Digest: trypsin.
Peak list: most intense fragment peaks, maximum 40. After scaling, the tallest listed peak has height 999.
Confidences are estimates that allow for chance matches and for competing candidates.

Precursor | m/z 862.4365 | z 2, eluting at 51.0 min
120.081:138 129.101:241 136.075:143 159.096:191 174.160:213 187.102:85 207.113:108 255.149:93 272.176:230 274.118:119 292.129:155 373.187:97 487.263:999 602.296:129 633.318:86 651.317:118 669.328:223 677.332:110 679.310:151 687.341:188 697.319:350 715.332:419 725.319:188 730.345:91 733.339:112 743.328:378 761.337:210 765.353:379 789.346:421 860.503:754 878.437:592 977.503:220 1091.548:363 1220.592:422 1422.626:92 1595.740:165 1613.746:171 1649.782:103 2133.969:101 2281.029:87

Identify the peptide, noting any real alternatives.
FGSVLENVIYDPNTR
Reliability: near certain
Alternative assignments: none in contention

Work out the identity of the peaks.
immonium F	120.081
immonium Y	136.075
b3-H2O	274.118
b3	292.129
b4-H2O	373.187
y4	487.263
y5	602.296
b6	633.318
b7-NH3	730.345
y6	765.353
y7	878.437
y8	977.503
y9	1091.548
y10	1220.592

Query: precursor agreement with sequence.
With a calculated m/z of 862.4361, the error comes to +0.4 ppm.

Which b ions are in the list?
b3 and b6.